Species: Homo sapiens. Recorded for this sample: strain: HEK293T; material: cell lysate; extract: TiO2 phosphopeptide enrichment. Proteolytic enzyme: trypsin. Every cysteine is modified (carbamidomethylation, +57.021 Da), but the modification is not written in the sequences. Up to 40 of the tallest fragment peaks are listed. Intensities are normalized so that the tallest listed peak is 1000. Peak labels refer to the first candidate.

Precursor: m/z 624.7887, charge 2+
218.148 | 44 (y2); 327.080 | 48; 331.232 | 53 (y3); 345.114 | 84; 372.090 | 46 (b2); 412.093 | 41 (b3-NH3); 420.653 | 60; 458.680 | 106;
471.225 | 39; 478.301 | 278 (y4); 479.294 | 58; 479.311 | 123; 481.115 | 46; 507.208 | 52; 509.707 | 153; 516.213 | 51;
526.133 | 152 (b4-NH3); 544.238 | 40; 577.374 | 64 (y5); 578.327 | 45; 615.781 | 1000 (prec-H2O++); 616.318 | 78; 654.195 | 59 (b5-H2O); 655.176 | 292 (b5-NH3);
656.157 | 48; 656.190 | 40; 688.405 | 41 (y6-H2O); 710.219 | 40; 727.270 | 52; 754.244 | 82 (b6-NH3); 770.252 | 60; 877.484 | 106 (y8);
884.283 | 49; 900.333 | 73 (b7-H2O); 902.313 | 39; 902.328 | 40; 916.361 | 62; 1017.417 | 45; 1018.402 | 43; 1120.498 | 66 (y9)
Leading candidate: QY[+79.9663]GNEVFLAK
Confidence: secure
Mods: phosphorylation on Y2 | Precursor mass error: +3.3 ppm | Cleavages seen: 6 of 9 | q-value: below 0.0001 | Organism: Homo sapiens | Stretches of unproven order: G3-E5, A9-K10